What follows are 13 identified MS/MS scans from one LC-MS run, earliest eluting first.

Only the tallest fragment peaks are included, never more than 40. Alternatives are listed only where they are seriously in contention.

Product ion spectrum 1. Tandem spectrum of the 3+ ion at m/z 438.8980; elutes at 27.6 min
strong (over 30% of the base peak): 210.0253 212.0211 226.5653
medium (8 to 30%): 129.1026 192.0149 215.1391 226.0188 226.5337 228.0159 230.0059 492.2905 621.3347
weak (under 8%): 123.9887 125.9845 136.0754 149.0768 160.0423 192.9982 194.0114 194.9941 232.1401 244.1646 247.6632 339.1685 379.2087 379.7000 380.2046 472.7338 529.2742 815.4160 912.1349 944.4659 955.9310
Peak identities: y(2) = 232.1401, b(6)-NH3^2+ = 339.1685, y(3) = 379.2087, y(6)^2+ = 379.7000, y(8)^2+ = 472.7338, y(4) = 492.2905, y(9)^2+ = 529.2742, y(5) = 621.3347, y(7) = 815.4160, y(8) = 944.4659
Assignment: KELEGHELFGR
How sure: very likely
Modifications: none; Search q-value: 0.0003

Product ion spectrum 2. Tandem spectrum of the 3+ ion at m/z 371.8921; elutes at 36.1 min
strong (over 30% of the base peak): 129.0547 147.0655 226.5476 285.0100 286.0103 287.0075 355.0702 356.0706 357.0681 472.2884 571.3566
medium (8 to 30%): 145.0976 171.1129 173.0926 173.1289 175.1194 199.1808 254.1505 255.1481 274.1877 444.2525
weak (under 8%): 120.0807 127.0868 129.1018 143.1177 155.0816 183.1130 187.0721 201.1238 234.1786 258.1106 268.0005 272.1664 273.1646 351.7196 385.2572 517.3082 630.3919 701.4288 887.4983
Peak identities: y(1) = 175.1194, a(2) = 199.1808, y(2) = 274.1877, y(8)^2+ = 444.2525, y(4) = 517.3082, y(5) = 630.3919, y(6) = 701.4288, y(8) = 887.4983
Assignment: IIGEALKDVR
How sure: very likely
Modifications: none; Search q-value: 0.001

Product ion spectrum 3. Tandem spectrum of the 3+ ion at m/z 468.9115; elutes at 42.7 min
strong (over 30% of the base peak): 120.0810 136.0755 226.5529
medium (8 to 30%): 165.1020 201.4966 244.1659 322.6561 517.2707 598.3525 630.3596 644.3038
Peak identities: Y immonium = 136.0755, y(2) = 244.1659, y(6)^2+ = 322.6561, b(5) = 598.3525, y(6) = 644.3038
Assignment: KLNELYPDGMPK
How sure: very likely
Modifications: none; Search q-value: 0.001

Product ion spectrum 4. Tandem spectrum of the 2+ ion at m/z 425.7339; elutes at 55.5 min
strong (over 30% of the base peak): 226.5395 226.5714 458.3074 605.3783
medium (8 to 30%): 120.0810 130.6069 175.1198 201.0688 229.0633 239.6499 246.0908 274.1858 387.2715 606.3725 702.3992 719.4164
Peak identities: F immonium = 120.0810, y(1) = 175.1198, b(2)-NH3 = 229.0633, b(2) = 246.0908, y(2) = 274.1858, y(3) = 387.2715, y(4) = 458.3074, y(5) = 605.3783, y(6)-NH3 = 702.3992, y(6) = 719.4164
Assignment: MNFALVR
How sure: near certain
Modifications: none; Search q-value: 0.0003

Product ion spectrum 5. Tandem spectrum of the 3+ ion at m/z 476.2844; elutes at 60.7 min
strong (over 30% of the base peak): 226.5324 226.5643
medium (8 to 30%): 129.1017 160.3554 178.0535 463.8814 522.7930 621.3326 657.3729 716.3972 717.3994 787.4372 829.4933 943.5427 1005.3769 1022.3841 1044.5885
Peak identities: y(9)^2+ = 522.7930, y(12)^2+ = 657.3729, y(6) = 716.3972, y(7) = 829.4933, y(8) = 943.5427, y(9) = 1044.5885
Assignment: IGVITNLLNKADR
How sure: very likely
Modifications: none; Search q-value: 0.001

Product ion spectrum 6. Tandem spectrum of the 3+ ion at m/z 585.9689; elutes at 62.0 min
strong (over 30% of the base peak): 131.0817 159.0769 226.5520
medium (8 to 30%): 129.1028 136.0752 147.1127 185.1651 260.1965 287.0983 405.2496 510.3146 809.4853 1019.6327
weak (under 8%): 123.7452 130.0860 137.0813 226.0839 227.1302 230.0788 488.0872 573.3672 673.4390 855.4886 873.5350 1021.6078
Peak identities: y(1)-H2O = 129.1028, y(1)-NH3 = 130.0860, a(2) = 131.0817, Y immonium = 136.0752, y(1) = 147.1127, b(2) = 159.0769, int. ND = 230.0788, y(2) = 260.1965, int. NDG = 287.0983, y(7)^2+ = 405.2496, y(9)^2+ = 510.3146, y(5) = 573.3672, y(7) = 809.4853, y(9) = 1019.6327
Assignment: SAENDGYPLHVAEIIK
How sure: very likely
Modifications: none; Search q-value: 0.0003

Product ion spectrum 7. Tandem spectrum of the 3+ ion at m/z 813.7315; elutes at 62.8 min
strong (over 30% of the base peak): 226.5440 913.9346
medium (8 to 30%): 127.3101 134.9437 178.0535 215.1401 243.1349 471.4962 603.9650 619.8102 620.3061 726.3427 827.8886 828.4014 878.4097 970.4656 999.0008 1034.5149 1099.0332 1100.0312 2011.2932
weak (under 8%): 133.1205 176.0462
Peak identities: a(2) = 215.1401, b(2) = 243.1349, y(11)^2+ = 619.8102, y(11)^2+ M+1 = 620.3061, y(15)^2+ = 827.8886, y(16)^2+ = 878.4097, y(17)^2+ = 913.9346, y(18)^2+ = 970.4656, y(19)^2+ = 999.0008, y(20)^2+ = 1034.5149, y(21)^2+ = 1099.0332
Assignment: LEEAGIATGFPDGTYRGDEAITR
How sure: very likely
Modifications: none; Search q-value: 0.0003

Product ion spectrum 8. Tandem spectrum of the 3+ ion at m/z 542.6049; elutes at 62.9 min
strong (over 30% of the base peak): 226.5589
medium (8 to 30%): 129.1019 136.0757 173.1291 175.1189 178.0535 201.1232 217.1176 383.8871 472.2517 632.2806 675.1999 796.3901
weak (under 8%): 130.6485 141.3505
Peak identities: Y immonium = 136.0757, y(1) = 175.1189, y(4) = 472.2517, y(5) = 632.2806, b(6) = 796.3901
Assignment: KYEFDLVVC[+57.0215]PEAR
How sure: very likely
Modifications: carbamidomethylation on C9; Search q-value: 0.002; From protein: Adenine phosphoribosyltransferase (apt, A0A7V4KBV7)

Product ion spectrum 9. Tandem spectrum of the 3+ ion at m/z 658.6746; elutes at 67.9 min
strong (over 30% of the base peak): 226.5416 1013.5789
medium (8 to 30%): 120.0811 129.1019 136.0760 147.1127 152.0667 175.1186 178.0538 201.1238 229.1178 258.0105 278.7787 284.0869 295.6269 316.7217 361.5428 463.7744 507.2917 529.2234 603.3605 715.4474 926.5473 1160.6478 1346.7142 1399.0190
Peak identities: F immonium = 120.0811, y(1) = 175.1186, a(2) = 201.1238, b(2) = 229.1178, y(8)^2+ = 463.7744, y(9)^2+ = 507.2917, b(5) = 529.2234, y(6) = 715.4474, y(8) = 926.5473, y(9) = 1013.5789, y(10) = 1160.6478, y(11) = 1346.7142
Assignment: VEGNEVWFSPNLEVAKR
How sure: near certain
Modifications: none; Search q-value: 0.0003; From protein: Large ribosomal subunit protein uL6 (rplF, A0A7V4NHA1)

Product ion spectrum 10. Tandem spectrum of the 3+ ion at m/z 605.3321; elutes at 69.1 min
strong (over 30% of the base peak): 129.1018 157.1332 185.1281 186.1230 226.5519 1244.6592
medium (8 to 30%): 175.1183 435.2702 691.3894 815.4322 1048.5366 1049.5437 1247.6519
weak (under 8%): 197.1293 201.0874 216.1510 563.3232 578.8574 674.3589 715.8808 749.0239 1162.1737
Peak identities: a(2) = 157.1332, y(1) = 175.1183, b(2) = 185.1281, int. GK = 186.1230, int. PV = 197.1293, int. AE = 201.0874, y(3) = 435.2702, y(4) = 563.3232, y(5)-NH3 = 674.3589, y(5) = 691.3894, y(14)^2+ = 815.4322, y(8) = 1048.5366, y(8) M+1 = 1049.5437, y(10) = 1244.6592
Assignment: ALAEGKPVEEVQQLFR
How sure: very likely
Modifications: none; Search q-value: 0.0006; From protein: Small ribosomal subunit protein bS20 (rpsT, A0A7V4NFA0)

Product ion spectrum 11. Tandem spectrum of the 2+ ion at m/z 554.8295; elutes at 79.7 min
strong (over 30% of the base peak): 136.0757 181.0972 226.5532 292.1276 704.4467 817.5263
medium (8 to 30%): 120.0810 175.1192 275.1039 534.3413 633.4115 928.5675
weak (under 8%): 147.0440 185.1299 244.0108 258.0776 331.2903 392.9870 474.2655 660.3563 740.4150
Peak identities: F immonium = 120.0810, Y immonium = 136.0757, y(1) = 175.1192, int. IA = 185.1299, b(2)-NH3 = 275.1039, b(2) = 292.1276, y(4) = 534.3413, y(5) = 633.4115, y(6) = 704.4467, y(7) = 817.5263, y(8)-NH3 = 928.5675
Assignment: YQIAVFLVR
How sure: near certain
Modifications: none; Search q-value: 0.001

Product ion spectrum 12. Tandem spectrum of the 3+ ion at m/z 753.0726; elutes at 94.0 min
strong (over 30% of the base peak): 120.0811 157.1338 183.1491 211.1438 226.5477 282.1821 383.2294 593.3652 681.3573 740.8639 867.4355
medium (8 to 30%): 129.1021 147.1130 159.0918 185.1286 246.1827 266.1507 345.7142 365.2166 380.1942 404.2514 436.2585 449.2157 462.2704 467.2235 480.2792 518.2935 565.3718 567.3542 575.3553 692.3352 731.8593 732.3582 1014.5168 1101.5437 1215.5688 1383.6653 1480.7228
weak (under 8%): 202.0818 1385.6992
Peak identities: F immonium = 120.0811, y(1)-H2O = 129.1021, y(1) = 147.1130, a(2) = 157.1338, W immonium = 159.0918, b(2) = 185.1286, y(2) = 246.1827, int. PPA = 266.1507, b(3) = 282.1821, int. VPPA = 365.2166, int. PPAN = 380.1942, int. PLAT = 383.2294, y(4) = 404.2514, int. PVPPA = 462.2704, int. PLATP = 480.2792, y(5) = 518.2935, b(6) = 567.3542, y(6) = 681.3573, y(7) = 867.4355
Assignment: AIPLATPVPPANTFWYNSAVK
How sure: near certain
Modifications: none; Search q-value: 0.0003

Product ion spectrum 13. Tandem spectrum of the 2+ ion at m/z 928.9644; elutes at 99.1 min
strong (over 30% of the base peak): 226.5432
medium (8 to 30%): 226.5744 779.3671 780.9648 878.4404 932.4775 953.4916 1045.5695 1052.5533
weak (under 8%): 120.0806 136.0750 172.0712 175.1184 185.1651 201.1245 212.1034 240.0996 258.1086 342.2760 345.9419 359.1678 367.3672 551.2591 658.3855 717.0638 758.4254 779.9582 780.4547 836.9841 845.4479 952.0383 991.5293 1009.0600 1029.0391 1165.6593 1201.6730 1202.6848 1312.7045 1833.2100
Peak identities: F immonium = 120.0806, Y immonium = 136.0750, y(1) = 175.1184, b(2)-H2O = 240.0996, b(2) = 258.1086, y(9) = 953.4916, y(10) = 1052.5533, y(12) = 1312.7045
Assignment: EQESAFLVGYIAAAMTR
How sure: very likely
Modifications: none; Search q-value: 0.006

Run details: Sample details: organism: Fervidobacterium sp; strain: DSM 21710; genome: CP126500. Proteolysis: trypsin. Source instrument: Orbitrap Exploris 480.